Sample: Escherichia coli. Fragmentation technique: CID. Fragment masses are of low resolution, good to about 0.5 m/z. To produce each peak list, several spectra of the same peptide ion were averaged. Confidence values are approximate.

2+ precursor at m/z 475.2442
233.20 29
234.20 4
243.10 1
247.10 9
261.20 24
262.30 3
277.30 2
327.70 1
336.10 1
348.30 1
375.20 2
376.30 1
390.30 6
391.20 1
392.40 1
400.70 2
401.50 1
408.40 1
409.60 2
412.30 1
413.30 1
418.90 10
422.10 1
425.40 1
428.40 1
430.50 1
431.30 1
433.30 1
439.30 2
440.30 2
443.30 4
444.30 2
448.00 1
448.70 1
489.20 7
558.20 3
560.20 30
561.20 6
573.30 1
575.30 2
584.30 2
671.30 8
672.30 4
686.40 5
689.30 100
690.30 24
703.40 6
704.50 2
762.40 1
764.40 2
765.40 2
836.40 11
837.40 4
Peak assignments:
247.10	y2
375.20	y3
489.20	y4
560.20	y5
689.30	y6
836.40	y7
418.90	y7++
261.20	b2
390.30	b3
575.30	b5
703.40	b6
400.70	b7++
671.30	y6-H2O
443.30	b4-H2O
558.20	b5-NH3
686.40	b6-NH3
233.20	a2
391.20	b3 13C
561.20	y5 13C
690.30	y6 13C
704.50	b6 13C
837.40	y7 13C
Putative peptide: IFEANKPM
Est. probability: 0.99
Calculated monoisotopic mass: 948.4739 Da
Explained intensity: 86%
Stretches of unproven order: none